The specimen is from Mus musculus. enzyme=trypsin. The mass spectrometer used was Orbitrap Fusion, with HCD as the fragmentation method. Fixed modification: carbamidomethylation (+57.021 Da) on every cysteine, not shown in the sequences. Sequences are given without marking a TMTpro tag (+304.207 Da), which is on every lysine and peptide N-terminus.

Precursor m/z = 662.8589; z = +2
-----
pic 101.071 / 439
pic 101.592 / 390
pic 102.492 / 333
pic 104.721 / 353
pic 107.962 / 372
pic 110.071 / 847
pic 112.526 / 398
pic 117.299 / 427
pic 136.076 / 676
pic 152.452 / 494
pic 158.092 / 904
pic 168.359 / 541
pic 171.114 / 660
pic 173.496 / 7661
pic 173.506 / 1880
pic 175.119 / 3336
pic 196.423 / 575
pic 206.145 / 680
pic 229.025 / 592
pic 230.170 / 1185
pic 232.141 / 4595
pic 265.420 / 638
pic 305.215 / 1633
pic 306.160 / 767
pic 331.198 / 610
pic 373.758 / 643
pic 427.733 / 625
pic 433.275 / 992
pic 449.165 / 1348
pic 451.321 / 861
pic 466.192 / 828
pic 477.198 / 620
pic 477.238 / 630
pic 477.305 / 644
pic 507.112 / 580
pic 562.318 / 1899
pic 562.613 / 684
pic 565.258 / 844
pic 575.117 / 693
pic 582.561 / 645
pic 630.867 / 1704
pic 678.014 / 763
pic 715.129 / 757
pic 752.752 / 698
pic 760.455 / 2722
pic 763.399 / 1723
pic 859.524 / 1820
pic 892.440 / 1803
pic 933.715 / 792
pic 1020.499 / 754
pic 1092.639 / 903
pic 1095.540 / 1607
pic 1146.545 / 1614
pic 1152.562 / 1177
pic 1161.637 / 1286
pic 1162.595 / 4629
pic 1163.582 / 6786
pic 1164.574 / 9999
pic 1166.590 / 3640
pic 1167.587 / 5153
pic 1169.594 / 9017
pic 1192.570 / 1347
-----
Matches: {"QEVVVCMR": 0.99}
Mods: only the fixed ones | Formula: C49[13C]7H98N14[15N]2O16S2 | Error: +5.2 ppm | Matched intensity: 20% | Bond coverage: 6 of 7 | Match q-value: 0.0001 | Protein: SWI/SNF-related matrix-associated actin-dependent regulator of chromatin subfamily A member 4 (Smarca4, Q3TKT4) | Species: Mus musculus
Assigned peaks:
175.119 → y1
760.455 → b4
562.318 → b2
859.524 → b5
892.440 → y7
763.399 → y6
305.215 → intact tag
449.165 → y3-NH3
433.275 → b1
158.092 → y1-NH3
565.258 → y4
466.192 → y3
306.160 → y2
101.071 → immonium Q